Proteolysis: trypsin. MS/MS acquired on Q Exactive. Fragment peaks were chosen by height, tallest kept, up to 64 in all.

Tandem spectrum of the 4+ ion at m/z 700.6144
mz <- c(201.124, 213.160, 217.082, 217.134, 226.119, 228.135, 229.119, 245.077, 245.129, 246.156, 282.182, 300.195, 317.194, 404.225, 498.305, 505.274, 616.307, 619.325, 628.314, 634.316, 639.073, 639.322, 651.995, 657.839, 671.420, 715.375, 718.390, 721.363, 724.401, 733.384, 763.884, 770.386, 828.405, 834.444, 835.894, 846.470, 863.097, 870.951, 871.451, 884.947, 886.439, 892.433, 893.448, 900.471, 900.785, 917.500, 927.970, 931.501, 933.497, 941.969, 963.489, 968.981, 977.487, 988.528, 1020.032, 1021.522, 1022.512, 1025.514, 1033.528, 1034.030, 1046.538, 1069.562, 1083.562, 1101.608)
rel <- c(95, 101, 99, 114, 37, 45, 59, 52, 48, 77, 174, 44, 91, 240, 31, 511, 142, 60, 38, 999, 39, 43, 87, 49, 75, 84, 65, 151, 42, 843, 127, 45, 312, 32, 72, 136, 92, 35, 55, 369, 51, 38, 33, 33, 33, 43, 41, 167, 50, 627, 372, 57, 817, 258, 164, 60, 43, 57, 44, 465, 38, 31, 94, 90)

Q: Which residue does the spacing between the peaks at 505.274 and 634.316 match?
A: The gap comes to 129.042. The residue that fits is glutamate (E), residue mass 129.043.

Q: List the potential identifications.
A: VLERPEFEGTRPDELNALVETSAAR, 99%

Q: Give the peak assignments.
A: internal VE-CO (201.124) | b2 (213.160) | internal DE-CO (217.082) | internal LN (228.135) | internal VE (229.119) | internal DE (245.077) | y2 (246.156) | y3 (317.194) | y4 (404.225) | b4 (498.305) | y5 (505.274) | y6-H2O (616.307) | b16 3+ (628.314) | y6 (634.316) | b17 3+ (651.995) | b11 2+ (657.839) | y7-H2O (715.375) | b6 (724.401) | y7 (733.384) | b13 2+ (763.884) | b14 2+ (828.405) | y8 (846.470) | y23 3+ (863.097) | b15 2+ (884.947) | y17 2+ (900.471) | y24 3+ (900.785) | y9 (917.500) | b16 2+ (941.969) | b17-NH3 2+ (968.981) | b17 2+ (977.487) | b18-NH3 2+ (1025.514) | b18 2+ (1034.030) | b19 2+ (1083.562)

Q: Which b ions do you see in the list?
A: b2, b4, b6, b11, b13, b14, b15, b16, b17, b18 and b19.

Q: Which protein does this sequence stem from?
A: Co-chaperone DjlA N-terminal domain-containing protein (MXAN_5979, Q1CZQ9), residues 43 to 67.

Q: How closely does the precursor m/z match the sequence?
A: The calculated m/z equals 700.6122; accordingly, the error equals +3.1 ppm.

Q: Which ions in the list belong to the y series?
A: y2, y3, y4, y5, y6, y7, y8, y9, y17, y23 and y24.